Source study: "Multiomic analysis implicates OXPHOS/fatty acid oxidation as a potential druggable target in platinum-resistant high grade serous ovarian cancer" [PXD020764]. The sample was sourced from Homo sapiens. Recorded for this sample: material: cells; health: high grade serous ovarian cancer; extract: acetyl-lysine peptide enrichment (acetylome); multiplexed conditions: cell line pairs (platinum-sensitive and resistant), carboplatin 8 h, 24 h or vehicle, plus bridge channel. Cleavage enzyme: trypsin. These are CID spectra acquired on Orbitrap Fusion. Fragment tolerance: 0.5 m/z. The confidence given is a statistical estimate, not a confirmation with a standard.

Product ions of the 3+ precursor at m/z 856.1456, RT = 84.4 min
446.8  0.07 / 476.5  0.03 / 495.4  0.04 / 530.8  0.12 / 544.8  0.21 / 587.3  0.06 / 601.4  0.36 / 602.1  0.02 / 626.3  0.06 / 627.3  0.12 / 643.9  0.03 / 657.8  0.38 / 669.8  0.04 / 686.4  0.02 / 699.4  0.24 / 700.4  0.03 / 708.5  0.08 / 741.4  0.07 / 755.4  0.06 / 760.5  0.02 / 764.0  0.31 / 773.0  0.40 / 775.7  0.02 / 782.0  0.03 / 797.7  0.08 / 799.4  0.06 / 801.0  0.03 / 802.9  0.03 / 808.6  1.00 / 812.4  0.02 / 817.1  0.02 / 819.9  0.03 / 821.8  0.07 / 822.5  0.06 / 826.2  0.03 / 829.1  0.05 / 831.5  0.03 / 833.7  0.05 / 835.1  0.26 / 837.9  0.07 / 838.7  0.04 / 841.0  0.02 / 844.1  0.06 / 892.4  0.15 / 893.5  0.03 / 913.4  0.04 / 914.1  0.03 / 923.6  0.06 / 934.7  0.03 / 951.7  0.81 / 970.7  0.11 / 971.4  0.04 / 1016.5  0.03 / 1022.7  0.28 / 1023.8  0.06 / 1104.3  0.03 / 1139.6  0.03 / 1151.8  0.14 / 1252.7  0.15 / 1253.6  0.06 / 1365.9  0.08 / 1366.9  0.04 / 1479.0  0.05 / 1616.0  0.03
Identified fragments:
808.6	b13^2
951.7	y8
773.0	b12^2
657.8	b10^2
601.4	b9^2
764.0	b12-H2O^2
1022.7	y9
699.4	b11-H2O^2
544.8	b8^2
1252.7	y11
892.4	b6
1151.8	y10
627.3	y5 or y11^2
970.7	b16^2
708.5	b11^2
1365.9	y12
446.8	b6^2
741.4	y6
837.9	y15^2
1253.6	y11 13C
1023.8	y9 13C
755.4	b5
1479.0	y13
495.4	b7^2
1366.9	y12 13C
1104.3	b18^2
476.5	y8^2
893.5	b6 13C
1616.0	b13
1139.6	b19^2
Putative peptide: (tmt)-VAPEEHPVLLTEAPLNPK(ac)ANR
Posterior probability: 0.99
Mods: a TMT 6/10/11-plex tag on the N-terminus and acetylation on K18
Formula: C112[13C]4H189N30[15N]O34
Intensity explained: 77%
Backbone bonds with an ion: 13 of 20